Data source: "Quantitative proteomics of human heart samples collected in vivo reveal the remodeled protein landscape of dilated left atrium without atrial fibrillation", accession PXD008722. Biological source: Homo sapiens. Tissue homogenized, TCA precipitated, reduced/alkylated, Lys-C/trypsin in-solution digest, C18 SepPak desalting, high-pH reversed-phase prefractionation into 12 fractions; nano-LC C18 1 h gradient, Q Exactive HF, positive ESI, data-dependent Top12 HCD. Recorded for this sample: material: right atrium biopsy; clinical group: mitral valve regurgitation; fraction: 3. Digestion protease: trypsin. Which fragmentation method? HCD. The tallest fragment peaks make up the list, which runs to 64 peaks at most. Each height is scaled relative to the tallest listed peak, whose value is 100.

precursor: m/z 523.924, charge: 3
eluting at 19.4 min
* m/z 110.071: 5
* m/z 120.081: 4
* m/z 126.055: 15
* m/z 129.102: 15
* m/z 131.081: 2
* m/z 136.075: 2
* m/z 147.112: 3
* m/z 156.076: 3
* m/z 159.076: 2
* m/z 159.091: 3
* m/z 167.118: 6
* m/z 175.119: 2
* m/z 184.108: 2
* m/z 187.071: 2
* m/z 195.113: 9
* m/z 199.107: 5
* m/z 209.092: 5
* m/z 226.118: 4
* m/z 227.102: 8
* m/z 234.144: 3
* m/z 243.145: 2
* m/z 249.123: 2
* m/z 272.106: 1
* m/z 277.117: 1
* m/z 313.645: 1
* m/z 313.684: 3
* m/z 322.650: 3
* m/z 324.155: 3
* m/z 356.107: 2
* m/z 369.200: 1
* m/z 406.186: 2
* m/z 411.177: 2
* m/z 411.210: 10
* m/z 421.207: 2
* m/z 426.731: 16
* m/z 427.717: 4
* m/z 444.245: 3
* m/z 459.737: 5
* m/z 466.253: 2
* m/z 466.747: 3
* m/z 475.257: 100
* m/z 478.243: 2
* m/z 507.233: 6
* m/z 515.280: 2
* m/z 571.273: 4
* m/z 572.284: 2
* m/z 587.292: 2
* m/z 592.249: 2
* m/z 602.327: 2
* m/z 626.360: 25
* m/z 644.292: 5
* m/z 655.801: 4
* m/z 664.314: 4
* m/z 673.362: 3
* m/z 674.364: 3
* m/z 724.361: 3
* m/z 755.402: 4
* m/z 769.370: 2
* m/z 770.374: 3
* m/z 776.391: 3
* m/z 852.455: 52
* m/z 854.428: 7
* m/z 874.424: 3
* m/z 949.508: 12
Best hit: NKWGETPLHTAC(+57.02)R
ID confidence: very strong, 99%
PTMs: carbamidomethylation on C12; Molecular formula: C67H104N22O20S; Matched intensity: 16%; Cleavages seen: 8 of 12; Protein: Rabankyrin-5 (ANKFY1, Q9P2R3); Location: 488-500; Species: Homo sapiens; Neutral mass: 1568.750 Da
What each peak is:
175.119,y1
406.186,y3
507.233,y4
644.292,y5
322.650,y5++
854.428,y7
427.717,y7++
478.243,y8++
571.273,y10++
664.314,y11++
243.145,b2
313.645,y5-H2O++
655.801,y11-NH3++
226.118,b2-NH3
411.210,b3-H2O
110.071,imm. H
159.091,imm. W